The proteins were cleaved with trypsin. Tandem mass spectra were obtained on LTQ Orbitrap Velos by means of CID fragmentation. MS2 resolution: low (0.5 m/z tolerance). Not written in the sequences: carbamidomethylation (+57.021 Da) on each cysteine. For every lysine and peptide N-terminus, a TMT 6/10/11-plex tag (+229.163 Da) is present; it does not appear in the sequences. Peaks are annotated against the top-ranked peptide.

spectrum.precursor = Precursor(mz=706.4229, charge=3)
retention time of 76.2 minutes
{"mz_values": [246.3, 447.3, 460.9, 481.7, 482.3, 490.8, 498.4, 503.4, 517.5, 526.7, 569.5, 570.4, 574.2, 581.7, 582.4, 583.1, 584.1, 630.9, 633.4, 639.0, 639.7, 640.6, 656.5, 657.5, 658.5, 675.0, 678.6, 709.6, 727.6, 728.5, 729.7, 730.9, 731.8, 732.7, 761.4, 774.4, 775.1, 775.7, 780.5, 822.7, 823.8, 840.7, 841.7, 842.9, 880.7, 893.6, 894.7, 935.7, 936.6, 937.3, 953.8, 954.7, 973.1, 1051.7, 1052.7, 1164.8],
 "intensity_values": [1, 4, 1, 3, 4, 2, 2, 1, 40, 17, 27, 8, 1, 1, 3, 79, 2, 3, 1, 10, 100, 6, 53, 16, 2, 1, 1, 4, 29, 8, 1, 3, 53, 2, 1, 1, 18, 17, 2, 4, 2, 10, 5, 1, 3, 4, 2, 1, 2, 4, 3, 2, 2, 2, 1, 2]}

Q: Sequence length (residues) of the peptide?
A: Its length is 18 residues.

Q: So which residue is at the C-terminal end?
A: Arginine, symbol R.

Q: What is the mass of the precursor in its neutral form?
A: Computed: 2116.247 Da. Method: (m/z − 1.00728) × 3.

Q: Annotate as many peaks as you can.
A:
* 569.5 = y5
* 656.5 = y6 +S
* 727.6 = y7 +A
* 840.7 = y8 +L
* 953.8 = y9 +L
* 633.4 = b4
* 780.5 = b5 +F
* 893.6 = b6 +L
* 490.8 = b7 2+ +S
* 526.7 = b8 2+ +A
* 1164.8 = b9 +L
* 583.1 = b9 2+
* 639.7 = b10 2+ +L
* 731.8 = b12 2+ +LA
* 775.1 = b13 2+ +S
* 709.6 = y7-H2O
* 570.4 = y5 isotope
* 657.5 = y6 isotope
* 728.5 = y7 isotope
* 894.7 = b6 isotope
* 954.7 = y9 isotope

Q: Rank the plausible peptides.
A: TSSQFLSALLLASPLLAR
Est. probability: 99%

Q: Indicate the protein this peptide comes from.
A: 3-phosphoshikimate 1-carboxyvinyltransferase (PECAL_2P15870, A0A8J2WHE2), residues 209 to 226; it is shared, with other genes numbering 1.

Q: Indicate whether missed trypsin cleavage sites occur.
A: No missed sites.